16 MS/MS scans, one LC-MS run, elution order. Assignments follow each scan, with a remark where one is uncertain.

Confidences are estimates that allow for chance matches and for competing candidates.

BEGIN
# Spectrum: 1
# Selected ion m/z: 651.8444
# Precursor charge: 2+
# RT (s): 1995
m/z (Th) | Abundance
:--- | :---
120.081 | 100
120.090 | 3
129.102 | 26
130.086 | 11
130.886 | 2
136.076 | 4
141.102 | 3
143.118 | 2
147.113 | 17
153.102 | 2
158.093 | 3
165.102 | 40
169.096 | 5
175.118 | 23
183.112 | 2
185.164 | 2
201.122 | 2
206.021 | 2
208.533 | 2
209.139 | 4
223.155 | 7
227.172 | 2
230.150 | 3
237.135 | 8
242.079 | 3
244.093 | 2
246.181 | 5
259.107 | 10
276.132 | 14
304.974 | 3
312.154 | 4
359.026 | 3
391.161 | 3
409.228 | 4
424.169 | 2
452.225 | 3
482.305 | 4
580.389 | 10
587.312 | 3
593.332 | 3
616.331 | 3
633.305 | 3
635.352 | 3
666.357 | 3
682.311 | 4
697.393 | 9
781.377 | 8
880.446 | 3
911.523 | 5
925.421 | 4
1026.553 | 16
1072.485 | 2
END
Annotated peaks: 120.081 (immonium F); 129.102 (y1-H2O); 130.086 (y1-NH3); 147.113 (y1); 183.112 (internal IS-H2O); 201.122 (internal IS); 209.139 (internal HV-CO); 237.135 (internal HV); 244.093 (internal QD); 246.181 (y2); 259.107 (b2-NH3); 276.132 (b2); 391.161 (b3); 452.225 (internal SQHV); 482.305 (y4); 593.332 (y5-NH3); 697.393 (y6); 911.523 (y8); 1026.553 (y9)
Peptide candidates:
#1 FQDTISQHVVK via the M+1 peak (0.99)

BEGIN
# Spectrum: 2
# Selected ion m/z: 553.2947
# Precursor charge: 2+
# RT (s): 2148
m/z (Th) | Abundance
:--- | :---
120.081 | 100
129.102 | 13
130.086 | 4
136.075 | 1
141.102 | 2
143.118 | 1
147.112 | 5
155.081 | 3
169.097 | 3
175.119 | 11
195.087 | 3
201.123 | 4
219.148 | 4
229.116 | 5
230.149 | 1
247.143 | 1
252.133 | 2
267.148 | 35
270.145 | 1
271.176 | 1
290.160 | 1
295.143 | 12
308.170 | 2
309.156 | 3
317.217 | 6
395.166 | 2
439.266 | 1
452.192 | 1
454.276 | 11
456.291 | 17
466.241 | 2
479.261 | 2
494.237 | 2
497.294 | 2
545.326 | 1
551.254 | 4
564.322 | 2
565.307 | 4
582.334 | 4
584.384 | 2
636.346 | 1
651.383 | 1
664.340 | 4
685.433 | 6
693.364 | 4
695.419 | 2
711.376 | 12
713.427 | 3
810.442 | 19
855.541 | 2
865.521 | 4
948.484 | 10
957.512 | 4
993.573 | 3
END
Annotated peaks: 120.081 (immonium F); 129.102 (y1-H2O); 130.086 (y1-NH3); 147.112 (y1); 195.087 (internal HG); 201.123 (internal VE-CO); 219.148 (internal FV-CO); 229.116 (internal VE); 247.143 (internal FV); 267.148 (a2); 295.143 (b2); 308.170 (internal HGL); 317.217 (y3); 395.166 (internal EQH); 454.276 (y4); 479.261 (y8²⁺); 494.237 (internal VEQH); 565.307 (y5-NH3); 582.334 (y5); 693.364 (y6-H2O); 711.376 (y6); 810.442 (y7); 957.512 (y8)
Peptide candidates:
#1 FFVEQHGLK via the M+1 peak (0.99)

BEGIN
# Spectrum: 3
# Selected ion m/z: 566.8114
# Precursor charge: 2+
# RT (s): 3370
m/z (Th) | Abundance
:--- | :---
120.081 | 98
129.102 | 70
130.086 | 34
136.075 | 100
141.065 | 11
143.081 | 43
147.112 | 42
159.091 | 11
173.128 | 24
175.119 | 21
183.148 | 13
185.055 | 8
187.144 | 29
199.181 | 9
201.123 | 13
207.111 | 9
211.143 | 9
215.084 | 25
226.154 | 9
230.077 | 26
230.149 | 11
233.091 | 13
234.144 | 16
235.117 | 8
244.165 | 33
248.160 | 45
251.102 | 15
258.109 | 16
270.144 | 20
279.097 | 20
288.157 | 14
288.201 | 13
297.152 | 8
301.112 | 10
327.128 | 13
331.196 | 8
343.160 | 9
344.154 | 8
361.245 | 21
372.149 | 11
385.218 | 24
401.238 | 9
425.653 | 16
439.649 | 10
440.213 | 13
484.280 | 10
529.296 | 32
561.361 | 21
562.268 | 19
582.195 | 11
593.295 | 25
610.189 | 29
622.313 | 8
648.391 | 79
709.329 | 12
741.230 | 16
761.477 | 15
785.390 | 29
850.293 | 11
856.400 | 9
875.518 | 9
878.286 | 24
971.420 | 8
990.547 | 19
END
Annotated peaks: 129.102 (y1-H2O); 130.086 (y1-NH3); 143.081 (b2); 147.112 (y1); 230.149 (y2-H2O); 248.160 (y2); 258.109 (b3); 270.144 (internal ISS-H2O); 288.157 (internal ISS); 301.112 (internal AN[Deamidated]N); 343.160 (internal N[Deamidated]NI); 344.154 (a4); 361.245 (y3); 372.149 (b4); 401.238 (internal ISSL); 561.361 (y5); 648.391 (y6); 761.477 (y7); 875.518 (y8); 990.547 (y9)
Peptide candidates:
#1 AAN[Deamidated]NISSLLTK (0.99)

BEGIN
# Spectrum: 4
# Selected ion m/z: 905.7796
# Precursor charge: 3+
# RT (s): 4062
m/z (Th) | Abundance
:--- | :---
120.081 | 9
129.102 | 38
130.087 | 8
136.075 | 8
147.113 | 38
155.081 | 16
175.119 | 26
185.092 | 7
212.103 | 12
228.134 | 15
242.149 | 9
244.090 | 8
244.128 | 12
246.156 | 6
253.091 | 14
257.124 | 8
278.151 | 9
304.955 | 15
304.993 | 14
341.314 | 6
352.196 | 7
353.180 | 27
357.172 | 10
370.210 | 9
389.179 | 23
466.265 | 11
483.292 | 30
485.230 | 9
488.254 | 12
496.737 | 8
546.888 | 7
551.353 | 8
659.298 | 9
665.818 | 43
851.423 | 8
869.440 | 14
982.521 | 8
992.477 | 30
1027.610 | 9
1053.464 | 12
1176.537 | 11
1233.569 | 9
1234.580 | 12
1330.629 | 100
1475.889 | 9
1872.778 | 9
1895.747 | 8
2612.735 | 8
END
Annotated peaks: 129.102 (y1-H2O); 130.087 (y1-NH3); 147.113 (y1); 155.081 (internal PG); 185.092 (internal SP); 212.103 (internal PN); 228.134 (internal LN); 242.149 (internal LQ); 244.090 (b2); 278.151 (y2); 357.172 (b3); 389.179 (y3-H2O); 485.230 (b4); 496.737 (y9²⁺); 659.298 (b6); 665.818 (y13²⁺); 851.423 (b8-H2O); 869.440 (b8); 982.521 (b9); 992.477 (y9); 1176.537 (y11); 1233.569 (y12); 1234.580 (y12 isotope); 1330.629 (y13)
Peptide candidates:
#1 QDLQSSPLLNSSIPGPSPNTSVSEMK via the M+2 peak (0.90)

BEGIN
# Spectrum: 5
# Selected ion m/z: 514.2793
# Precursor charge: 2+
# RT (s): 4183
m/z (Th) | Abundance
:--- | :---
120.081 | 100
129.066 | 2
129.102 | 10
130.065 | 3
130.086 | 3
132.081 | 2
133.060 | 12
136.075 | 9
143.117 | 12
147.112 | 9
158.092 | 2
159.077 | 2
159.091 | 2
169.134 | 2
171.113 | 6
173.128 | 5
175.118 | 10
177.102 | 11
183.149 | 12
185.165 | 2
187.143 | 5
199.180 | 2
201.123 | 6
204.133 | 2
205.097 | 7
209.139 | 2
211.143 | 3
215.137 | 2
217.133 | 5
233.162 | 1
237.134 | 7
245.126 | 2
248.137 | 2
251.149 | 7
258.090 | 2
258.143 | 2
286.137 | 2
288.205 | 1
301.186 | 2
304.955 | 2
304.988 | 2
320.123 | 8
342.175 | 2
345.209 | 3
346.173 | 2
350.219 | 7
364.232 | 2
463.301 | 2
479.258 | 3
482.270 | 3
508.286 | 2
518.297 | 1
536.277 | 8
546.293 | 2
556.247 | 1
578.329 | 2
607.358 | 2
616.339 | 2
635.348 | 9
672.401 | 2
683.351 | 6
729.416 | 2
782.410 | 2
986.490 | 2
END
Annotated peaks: 120.081 (immonium F); 133.060 (y1); 177.102 (a2); 205.097 (b2); 209.139 (internal HV-CO); 237.134 (internal HV); 251.149 (internal LH); 286.137 (internal GDI); 320.123 (b3); 342.175 (b6²⁺); 345.209 (y3); 350.219 (internal LHV); 364.232 (internal ILH); 463.301 (internal ILHV); 479.258 (internal DILH); 482.270 (y4); 518.297 (a5); 546.293 (b5); 578.329 (y5-NH3); 683.351 (b6); 782.410 (b7)
Peptide candidates:
#1 FGDILHVIN (0.98)

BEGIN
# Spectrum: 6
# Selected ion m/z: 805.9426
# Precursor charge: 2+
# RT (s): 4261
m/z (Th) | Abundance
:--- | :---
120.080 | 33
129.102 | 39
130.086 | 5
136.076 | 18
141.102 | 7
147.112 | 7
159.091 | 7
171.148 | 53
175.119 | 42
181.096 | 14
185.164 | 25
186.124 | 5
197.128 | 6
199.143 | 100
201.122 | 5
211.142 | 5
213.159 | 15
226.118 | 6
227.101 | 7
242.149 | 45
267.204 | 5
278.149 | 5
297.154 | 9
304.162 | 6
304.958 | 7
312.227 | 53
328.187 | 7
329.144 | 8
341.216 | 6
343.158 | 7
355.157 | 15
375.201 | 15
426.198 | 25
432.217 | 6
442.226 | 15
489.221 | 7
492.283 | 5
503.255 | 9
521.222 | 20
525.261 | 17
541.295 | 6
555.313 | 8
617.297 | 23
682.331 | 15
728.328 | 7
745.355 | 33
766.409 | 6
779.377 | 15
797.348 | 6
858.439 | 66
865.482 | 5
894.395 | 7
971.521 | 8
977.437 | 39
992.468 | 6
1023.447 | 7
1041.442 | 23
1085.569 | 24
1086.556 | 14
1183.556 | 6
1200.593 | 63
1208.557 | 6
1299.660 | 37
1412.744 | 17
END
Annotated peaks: 171.148 (a2); 175.119 (y1); 185.164 (internal VL-CO); 199.143 (b2); 213.159 (internal VL); 242.149 (internal LQ); 304.162 (y2); 312.227 (b3); 328.187 (internal LVN[Deamidated]); 329.144 (internal VN[Deamidated]N); 341.216 (internal NIL); 343.158 (internal N[Deamidated]NI); 432.217 (y3); 442.226 (internal LVN[Deamidated]N); 503.255 (y4); 617.297 (y5); 728.328 (y6-NH3); 745.355 (y6); 858.439 (y7); 971.521 (y8); 1085.569 (y9); 1183.556 (y10-NH3); 1200.593 (y10); 1299.660 (y11); 1412.744 (y12)
Peptide candidates:
#1 VVLVN[Deamidated]NILQNAQER (0.70)
#2 VVLVNN[Deamidated]ILQNAQER (0.30)

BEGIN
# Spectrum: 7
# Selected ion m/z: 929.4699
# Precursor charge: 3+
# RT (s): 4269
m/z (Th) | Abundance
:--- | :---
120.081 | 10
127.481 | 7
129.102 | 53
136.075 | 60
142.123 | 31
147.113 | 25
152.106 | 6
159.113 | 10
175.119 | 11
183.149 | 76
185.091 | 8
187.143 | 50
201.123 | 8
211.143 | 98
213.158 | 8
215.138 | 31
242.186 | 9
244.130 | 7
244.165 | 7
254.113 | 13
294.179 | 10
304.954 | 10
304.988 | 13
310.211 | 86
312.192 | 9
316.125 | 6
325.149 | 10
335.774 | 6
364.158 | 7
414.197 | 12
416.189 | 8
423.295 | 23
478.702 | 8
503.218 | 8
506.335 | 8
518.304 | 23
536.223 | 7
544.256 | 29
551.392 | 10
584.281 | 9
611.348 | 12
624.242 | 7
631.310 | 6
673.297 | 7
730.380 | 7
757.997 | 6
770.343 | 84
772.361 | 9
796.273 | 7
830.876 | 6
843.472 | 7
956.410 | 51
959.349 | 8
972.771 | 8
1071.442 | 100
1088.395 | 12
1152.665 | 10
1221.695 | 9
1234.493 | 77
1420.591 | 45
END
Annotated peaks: 120.081 (immonium F); 129.102 (y1-H2O); 136.075 (immonium Y); 147.113 (y1); 183.149 (internal PL-CO); 187.143 (a2); 211.143 (internal PL); 213.158 (internal LV); 215.138 (b2); 242.186 (internal LK); 294.179 (b3-H2O); 310.211 (internal PLV); 312.192 (b3); 364.158 (internal PEH); 416.189 (internal PFGN); 423.295 (internal PLVL); 478.702 (y8²⁺); 506.335 (b5-H2O); 536.223 (y9²⁺); 544.256 (y4); 551.392 (internal PLVLK); 624.242 (internal PEHME); 673.297 (y5); 770.343 (y6); 956.410 (y8); 1071.442 (y9); 1234.493 (y10); 1420.591 (y12)
Peptide candidates:
#1 LTPLVLKPFGNSVSVYN[Deamidated]GEPEHMEK (0.90)

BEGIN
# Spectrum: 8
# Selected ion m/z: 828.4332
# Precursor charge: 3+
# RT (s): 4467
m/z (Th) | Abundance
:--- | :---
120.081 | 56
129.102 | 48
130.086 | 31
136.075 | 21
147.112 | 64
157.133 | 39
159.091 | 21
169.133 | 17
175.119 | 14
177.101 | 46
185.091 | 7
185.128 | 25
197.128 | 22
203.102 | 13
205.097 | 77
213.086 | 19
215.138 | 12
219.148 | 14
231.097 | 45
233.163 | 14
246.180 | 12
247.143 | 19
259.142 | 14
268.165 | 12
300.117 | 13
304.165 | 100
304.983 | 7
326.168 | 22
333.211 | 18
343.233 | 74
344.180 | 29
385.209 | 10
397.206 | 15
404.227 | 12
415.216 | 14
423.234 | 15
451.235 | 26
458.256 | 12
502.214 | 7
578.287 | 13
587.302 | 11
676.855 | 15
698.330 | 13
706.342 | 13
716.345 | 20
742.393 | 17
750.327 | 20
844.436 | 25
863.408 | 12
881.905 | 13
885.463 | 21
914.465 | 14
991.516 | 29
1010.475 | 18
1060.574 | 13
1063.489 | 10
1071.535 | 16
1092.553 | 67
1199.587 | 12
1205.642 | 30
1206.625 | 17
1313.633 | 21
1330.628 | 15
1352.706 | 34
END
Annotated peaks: 129.102 (y1-H2O); 130.086 (y1-NH3); 147.112 (y1); 157.133 (a2); 185.128 (b2); 215.138 (y4-NH3²⁺); 246.180 (y2); 268.165 (b3-H2O); 300.117 (internal SPD); 326.168 (internal PDI); 333.211 (y3); 344.180 (internal ITE); 397.206 (b4-H2O); 415.216 (b4); 742.393 (y7-H2O); 1010.475 (b19-NH3²⁺); 1071.535 (y10); 1199.587 (y11); 1330.628 (y12)
Peptide candidates:
#1 AITELVSPDIIMQSHSENAISVK via the M+1 peak (0.90)

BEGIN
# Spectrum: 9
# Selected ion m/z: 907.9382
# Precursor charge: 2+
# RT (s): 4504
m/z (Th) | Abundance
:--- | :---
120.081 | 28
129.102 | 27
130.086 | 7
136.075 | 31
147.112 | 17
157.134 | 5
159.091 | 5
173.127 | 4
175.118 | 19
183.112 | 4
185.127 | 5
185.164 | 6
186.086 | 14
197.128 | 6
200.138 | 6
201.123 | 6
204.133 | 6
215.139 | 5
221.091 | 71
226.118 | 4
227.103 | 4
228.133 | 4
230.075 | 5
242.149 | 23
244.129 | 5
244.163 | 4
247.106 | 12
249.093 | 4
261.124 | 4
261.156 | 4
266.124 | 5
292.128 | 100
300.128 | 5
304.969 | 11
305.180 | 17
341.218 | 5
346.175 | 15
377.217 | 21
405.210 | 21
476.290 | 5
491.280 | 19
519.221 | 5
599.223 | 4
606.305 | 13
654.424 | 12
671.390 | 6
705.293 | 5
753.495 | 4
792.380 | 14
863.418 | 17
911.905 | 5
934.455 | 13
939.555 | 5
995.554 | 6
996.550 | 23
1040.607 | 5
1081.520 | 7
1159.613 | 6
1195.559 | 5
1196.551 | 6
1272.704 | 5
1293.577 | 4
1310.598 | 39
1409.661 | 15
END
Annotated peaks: 120.081 (immonium F); 129.102 (y1-H2O); 130.086 (y1-NH3); 136.075 (immonium Y); 147.112 (y1); 157.134 (internal AL-CO); 159.091 (immonium W); 185.127 (internal AL); 200.138 (y2-H2O); 201.123 (y2-NH3); 221.091 (b2); 230.075 (internal NN[Deamidated]); 242.149 (internal GAL); 292.128 (b3); 305.180 (y3); 341.218 (internal GALV); 377.217 (a4); 405.210 (b4); 491.280 (y5); 606.305 (y6); 792.380 (y7); 863.418 (y8); 934.455 (y9); 1081.520 (y10); 1196.551 (y11); 1293.577 (y12-NH3); 1310.598 (y12); 1409.661 (y13)
Peptide candidates:
#1 YGALVNN[Deamidated]FAAWDSVSAK via the M+1 peak (0.60)
#2 YGALVN[Deamidated]NFAAWDSVSAK via the M+1 peak (0.30)

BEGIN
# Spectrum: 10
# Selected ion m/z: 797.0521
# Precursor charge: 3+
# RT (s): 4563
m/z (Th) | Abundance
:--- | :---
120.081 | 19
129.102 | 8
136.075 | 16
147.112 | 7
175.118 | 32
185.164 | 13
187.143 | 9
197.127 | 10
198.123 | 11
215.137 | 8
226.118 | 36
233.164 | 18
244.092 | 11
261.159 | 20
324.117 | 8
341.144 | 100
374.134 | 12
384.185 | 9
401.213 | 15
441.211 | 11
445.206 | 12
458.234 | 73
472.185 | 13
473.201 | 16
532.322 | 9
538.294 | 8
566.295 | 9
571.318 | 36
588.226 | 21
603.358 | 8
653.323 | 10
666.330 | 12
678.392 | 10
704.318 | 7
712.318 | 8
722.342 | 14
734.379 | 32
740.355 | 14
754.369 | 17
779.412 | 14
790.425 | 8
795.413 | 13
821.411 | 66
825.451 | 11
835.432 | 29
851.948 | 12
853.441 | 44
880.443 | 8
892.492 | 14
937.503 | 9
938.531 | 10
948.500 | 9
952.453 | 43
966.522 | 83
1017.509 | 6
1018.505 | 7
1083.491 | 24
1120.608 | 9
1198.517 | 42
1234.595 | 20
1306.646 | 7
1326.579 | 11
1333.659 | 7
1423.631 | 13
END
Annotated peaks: 136.075 (immonium Y); 175.118 (y1); 185.164 (a2); 198.123 (internal PQ-CO); 226.118 (internal PQ); 244.092 (internal QD); 341.144 (internal PQD); 384.185 (y3-NH3); 401.213 (y3); 441.211 (y4-NH3); 458.234 (y4); 472.185 (internal PQDM); 538.294 (a5); 566.295 (b5); 571.318 (y5); 653.323 (b6); 712.318 (y12²⁺); 722.342 (b7-H2O); 734.379 (y6); 740.355 (b7); 821.411 (y7); 835.432 (b8-H2O); 853.441 (b8); 938.531 (a9); 952.453 (y8); 966.522 (b9); 1083.491 (y9); 1198.517 (y10); 1326.579 (y11); 1423.631 (y12)
Peptide candidates:
#1 VISEHSSLLPQDMMSYIGPER (0.99)

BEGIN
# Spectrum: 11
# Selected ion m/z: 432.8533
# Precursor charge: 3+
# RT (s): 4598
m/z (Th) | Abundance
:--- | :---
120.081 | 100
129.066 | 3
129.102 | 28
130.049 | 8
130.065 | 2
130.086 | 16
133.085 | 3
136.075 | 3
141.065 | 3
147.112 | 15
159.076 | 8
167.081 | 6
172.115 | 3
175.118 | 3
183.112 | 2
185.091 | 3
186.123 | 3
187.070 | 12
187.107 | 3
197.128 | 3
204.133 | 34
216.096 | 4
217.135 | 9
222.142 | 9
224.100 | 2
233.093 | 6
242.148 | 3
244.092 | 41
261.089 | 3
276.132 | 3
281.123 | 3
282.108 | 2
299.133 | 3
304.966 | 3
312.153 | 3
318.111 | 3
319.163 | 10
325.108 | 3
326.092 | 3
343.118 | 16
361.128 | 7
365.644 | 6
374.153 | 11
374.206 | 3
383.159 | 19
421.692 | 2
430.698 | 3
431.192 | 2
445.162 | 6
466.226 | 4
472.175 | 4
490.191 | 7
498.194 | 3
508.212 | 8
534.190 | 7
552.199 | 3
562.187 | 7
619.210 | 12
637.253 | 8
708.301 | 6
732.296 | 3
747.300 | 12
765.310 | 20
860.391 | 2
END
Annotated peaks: 120.081 (immonium F); 129.102 (y1-H2O); 130.086 (y1-NH3); 147.112 (y1); 159.076 (internal GE-CO); 186.123 (y2-H2O); 187.070 (internal GE); 187.107 (y2-NH3); 204.133 (y2); 216.096 (a3); 233.093 (internal EM-CO); 244.092 (b3); 261.089 (internal EM); 318.111 (internal GEM); 325.108 (y3-H2O); 326.092 (y3-NH3); 343.118 (y3); 431.192 (internal GEMI); 472.175 (y4-H2O); 490.191 (y4); 637.253 (y5)
Peptide candidates:
#1 GGEMITAFFDGK plus an aluminium ion in place of three protons (+23.958 Da), site not determined (0.90)

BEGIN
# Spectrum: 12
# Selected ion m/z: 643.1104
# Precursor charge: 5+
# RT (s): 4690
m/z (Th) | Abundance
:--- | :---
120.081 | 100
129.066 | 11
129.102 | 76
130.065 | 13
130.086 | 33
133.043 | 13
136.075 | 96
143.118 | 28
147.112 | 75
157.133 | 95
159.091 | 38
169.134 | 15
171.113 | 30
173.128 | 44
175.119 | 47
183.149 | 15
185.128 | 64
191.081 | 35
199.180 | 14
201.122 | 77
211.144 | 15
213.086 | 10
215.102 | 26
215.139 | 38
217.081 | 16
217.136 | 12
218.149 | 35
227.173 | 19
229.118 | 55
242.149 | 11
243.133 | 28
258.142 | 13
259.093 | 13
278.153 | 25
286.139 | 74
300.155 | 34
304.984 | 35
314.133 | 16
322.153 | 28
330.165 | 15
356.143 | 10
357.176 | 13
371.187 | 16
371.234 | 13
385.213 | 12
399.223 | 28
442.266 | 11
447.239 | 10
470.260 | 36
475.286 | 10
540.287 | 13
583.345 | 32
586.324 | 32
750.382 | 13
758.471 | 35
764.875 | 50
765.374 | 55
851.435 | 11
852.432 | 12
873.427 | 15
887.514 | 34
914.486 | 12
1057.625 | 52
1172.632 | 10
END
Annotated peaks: 120.081 (immonium F); 129.102 (y1-H2O); 130.086 (y1-NH3); 133.043 (immonium C(cam)); 147.112 (y1); 157.133 (a2); 159.091 (immonium W); 185.128 (b2); 258.142 (y2-NH3); 286.139 (internal VDA); 300.155 (internal DAL); 314.133 (internal PTD); 399.223 (b4); 442.266 (a5); 470.260 (b5); 540.287 (y4); 583.345 (b6); 764.875 (y12²⁺); 765.374 (y12²⁺ isotope); 873.427 (y6)
Peptide candidates:
#1 AIVDALPPPC[Carbamidomethyl]ESAC[Carbamidomethyl]SLPTDVDKWFHQQK via the M+2 peak (0.90)

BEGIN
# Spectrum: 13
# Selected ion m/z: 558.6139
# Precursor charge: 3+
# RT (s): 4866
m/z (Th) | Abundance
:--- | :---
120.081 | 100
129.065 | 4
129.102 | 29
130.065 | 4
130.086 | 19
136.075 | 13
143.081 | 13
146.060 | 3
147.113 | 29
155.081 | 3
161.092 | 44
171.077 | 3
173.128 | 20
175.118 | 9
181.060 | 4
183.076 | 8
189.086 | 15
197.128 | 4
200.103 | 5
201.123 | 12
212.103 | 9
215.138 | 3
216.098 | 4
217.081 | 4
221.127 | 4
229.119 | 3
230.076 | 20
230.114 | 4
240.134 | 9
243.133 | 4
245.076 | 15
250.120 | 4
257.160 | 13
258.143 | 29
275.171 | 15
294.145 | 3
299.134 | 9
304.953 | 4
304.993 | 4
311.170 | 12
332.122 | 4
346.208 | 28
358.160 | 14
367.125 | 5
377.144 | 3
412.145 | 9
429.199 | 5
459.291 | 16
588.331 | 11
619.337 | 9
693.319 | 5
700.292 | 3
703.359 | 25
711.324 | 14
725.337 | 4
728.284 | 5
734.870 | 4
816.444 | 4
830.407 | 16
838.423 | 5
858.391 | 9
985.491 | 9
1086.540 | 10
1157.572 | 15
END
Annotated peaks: 120.081 (immonium F); 129.102 (y1-H2O); 130.086 (y1-NH3); 147.113 (y1); 161.092 (a2); 171.077 (b2-H2O); 173.128 (internal TV-CO); 189.086 (b2); 200.103 (internal AQ); 201.123 (internal TV); 212.103 (internal QT-H2O); 215.138 (internal EL-CO); 216.098 (internal SQ); 230.114 (internal QT); 243.133 (internal EL); 257.160 (y2-H2O); 258.143 (y2-NH3); 275.171 (y2); 299.134 (b3-H2O); 346.208 (y3); 459.291 (y4); 588.331 (y5); 725.337 (y6); 734.870 (y13-NH3²⁺); 838.423 (y7); 985.491 (y8); 1086.540 (y9); 1157.572 (y10)
Peptide candidates:
#1 TSQTVATFLDELAQK with a sodium ion in place of a proton (+21.982 Da); the site is not settled (0.90)

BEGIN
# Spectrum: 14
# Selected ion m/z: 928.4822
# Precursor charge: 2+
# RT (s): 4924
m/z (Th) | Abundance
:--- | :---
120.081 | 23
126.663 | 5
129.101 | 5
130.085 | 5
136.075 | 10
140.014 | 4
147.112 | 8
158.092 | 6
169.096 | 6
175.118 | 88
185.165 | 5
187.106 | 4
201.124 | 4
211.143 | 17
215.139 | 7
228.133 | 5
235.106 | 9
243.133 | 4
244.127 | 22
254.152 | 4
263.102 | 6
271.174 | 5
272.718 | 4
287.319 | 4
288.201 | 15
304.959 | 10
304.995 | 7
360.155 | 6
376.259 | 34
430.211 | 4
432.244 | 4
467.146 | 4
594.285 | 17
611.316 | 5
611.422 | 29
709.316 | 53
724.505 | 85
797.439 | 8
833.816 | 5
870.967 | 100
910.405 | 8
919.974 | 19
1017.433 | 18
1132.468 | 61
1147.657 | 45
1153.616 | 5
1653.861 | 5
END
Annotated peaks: 120.081 (immonium F); 158.092 (y1-NH3); 175.118 (y1); 211.143 (internal PL); 235.106 (a2); 263.102 (b2); 271.174 (y2-NH3); 288.201 (y2); 360.155 (b3); 611.422 (y5); 709.316 (b6); 724.505 (y6); 797.439 (y14²⁺); 870.967 (y15²⁺); 919.974 (parent-NH3²⁺); 1017.433 (b9); 1132.468 (b10); 1147.657 (y10)
Peptide candidates:
#1 DFPLVDGHNDLPLLLR, carrying a sodium ion in place of a proton (+21.982 Da) at an undetermined site (0.90)

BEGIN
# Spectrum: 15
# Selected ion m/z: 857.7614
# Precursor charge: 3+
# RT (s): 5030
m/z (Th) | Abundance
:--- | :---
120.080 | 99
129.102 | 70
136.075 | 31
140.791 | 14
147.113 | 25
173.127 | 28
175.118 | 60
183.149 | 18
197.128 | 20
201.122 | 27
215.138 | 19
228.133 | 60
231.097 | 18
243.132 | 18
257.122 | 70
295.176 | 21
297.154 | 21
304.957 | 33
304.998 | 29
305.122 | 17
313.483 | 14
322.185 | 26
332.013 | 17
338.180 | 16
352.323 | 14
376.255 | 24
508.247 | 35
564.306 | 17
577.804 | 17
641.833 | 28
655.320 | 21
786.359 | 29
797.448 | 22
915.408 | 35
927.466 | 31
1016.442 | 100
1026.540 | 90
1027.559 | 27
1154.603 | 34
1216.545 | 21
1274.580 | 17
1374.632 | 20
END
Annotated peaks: 120.080 (immonium F); 175.118 (y1); 215.138 (a2); 228.133 (internal GGI); 243.132 (b2); 322.185 (y2); 508.247 (y4); 655.320 (y5); 786.359 (y6); 915.408 (y7); 1016.442 (y8); 1216.545 (y10); 1374.632 (y12)
Peptide candidates:
#1 ELDKLLQGGIETGSITEMFGEFR via the M+1 peak (0.90)

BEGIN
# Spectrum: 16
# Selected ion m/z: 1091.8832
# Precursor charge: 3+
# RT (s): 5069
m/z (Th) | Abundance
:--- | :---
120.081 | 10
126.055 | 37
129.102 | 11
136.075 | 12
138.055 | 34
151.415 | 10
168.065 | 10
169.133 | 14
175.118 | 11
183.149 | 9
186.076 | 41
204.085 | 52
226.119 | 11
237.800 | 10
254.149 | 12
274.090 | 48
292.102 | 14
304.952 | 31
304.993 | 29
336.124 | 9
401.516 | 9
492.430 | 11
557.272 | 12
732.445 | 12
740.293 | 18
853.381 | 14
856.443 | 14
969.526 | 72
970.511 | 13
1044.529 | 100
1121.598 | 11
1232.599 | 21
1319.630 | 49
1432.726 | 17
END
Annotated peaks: 175.118 (y1); 856.443 (b8); 969.526 (b9); 1044.529 (y10); 1232.599 (y12); 1319.630 (y13); 1432.726 (y14)
Peptide candidates:
#1 LLGSLDEQIPDGGC[Carbamidomethyl]IGTLLSSTPLAEETTAGR via the M+2 peak (0.60)
#2 anything else (0.40)

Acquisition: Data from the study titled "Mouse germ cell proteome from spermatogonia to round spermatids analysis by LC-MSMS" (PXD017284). This one is from Mus musculus. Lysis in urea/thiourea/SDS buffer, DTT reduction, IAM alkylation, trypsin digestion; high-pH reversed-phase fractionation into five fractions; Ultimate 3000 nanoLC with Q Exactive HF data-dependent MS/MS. Conditions of this sample: material: male germ cells; fraction: fraction 3. The proteins were cleaved with trypsin. Instrument and fragmentation method: Q Exactive HF, HCD.